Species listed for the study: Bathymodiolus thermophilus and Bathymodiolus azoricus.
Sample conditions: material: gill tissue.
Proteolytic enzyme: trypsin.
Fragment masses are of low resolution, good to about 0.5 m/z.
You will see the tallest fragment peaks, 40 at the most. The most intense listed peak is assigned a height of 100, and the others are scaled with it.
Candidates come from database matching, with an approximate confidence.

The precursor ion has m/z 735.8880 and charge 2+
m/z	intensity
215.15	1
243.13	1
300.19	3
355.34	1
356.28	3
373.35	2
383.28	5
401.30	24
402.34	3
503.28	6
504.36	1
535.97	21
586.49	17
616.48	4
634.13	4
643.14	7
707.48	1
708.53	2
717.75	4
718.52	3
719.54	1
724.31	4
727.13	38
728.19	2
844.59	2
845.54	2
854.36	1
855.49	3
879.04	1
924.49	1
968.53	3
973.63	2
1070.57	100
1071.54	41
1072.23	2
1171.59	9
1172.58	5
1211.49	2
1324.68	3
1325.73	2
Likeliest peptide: GELTPEDIINELK
Confidence in the match: 99%
Modified residues: none
Formula: C64H107N15O24
Error: +0.1 ppm
Backbone bonds with an ion: 6 of 12
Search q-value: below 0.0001
Measured neutral mass: 1469.761 Da
Order not fixed by the main ion series: G1-E2, P5-I8, N10-L12
Fragment assignments: b(3) at 300.19 | y(6)-H2O 2+ at 356.28 | b(4)-H2O at 383.28 | b(4) at 401.30 | b(4) isotope at 402.34 | y(4) at 503.28 | y(4) isotope at 504.36 | y(9) 2+ at 535.97 | y(10) 2+ at 586.49 | y(5) at 616.48 | y(11)-H2O 2+ at 634.13 | y(11) 2+ at 643.14 | b(7)-H2O at 724.31 | precursor-H2O 2+ at 727.13 | b(8) at 855.49 | b(9) at 968.53 | y(9) at 1070.57 | y(9) isotope at 1071.54 | y(10) at 1171.59 | y(10) isotope at 1172.58 | b(12) at 1324.68 | b(12) isotope at 1325.73